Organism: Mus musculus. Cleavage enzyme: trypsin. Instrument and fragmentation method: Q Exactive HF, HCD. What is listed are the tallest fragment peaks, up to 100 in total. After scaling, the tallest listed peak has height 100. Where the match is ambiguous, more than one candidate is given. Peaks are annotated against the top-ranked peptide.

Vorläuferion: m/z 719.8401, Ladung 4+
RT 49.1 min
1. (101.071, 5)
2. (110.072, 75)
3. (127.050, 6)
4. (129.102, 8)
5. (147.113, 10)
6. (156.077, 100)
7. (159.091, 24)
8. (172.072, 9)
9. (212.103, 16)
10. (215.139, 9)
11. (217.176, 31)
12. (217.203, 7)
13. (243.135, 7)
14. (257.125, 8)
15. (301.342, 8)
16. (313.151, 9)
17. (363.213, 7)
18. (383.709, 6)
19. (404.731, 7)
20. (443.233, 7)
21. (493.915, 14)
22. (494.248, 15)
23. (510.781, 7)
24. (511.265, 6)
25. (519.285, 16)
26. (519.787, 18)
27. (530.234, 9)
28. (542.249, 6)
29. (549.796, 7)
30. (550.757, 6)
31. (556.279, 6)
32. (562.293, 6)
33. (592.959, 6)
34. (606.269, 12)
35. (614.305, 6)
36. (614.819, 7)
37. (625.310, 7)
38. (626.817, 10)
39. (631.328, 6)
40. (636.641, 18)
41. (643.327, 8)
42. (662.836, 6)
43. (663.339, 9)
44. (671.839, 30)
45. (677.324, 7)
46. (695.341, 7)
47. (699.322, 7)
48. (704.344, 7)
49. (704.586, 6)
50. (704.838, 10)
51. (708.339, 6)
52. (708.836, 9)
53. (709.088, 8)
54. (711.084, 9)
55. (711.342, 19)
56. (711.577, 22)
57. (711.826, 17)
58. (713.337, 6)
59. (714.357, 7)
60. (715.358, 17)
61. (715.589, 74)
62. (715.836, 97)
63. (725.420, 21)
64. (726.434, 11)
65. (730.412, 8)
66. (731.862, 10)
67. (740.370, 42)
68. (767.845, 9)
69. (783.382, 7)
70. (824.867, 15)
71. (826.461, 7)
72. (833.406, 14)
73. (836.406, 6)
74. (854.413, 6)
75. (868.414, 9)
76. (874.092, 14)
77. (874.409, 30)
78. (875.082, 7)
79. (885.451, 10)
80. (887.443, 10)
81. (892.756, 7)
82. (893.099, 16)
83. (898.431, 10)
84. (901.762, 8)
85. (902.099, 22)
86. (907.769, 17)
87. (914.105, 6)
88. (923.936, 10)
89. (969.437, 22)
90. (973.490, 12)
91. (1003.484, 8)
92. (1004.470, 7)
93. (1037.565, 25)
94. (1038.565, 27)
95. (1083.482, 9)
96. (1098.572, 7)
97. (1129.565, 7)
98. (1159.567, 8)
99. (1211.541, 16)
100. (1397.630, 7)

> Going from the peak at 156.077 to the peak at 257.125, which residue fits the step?
Subtraction gives 101.048, which matches the residue mass of threonine (T) (101.048).

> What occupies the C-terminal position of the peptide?
Histidine, H.

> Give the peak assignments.
  156.077 y1
  257.125 y2
  1129.565 y10
  614.819 y11(2+)
  671.839 y12(2+)
  493.915 y13(3+)
  833.406 y14(2+)
  636.641 y16(3+)
  172.072 b2
  530.234 b5
  740.370 b7
  854.413 b8
  969.437 b9
  1083.482 b10
  542.249 b10(2+)
  1211.541 b11
  606.269 b11(2+)
  1397.630 b12
  699.322 b12(2+)
  767.845 b13(2+)
  824.867 b14(2+)
  874.409 b15(2+)
  923.936 b16(2+)
  874.092 b23(3+)
  907.769 b24(3+)
  556.279 y10-H2O(2+)
  662.836 y12-H2O(2+)
  663.339 y12-NH3(2+)
  731.862 y13-NH3(2+)
  836.406 b8-H2O
  715.589 precursor-NH3(4+)
  215.139 int(IT)
  101.071 immonium Q
  110.072 immonium H
  159.091 immonium W
  494.248 y13(3+) M+1
  715.836 precursor-NH3(4+) M+1

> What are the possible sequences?
GNSDRPLNDNQWHNVVITRDSSNTH (0.99)

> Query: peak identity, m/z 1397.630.
The ion at m/z 1397.630 is b12, corresponding to the first 12 residues (GNSDRPLNDNQW), charge 1+.

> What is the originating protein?
Neurexin-3 (Nrxn3, Q6P9K9), residues 943 to 967 (shared; other genes: 1).

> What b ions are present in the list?
b2, b5, b7, b8, b9, b10, b11, b12, b13, b14, b15, b16, b23 and b24.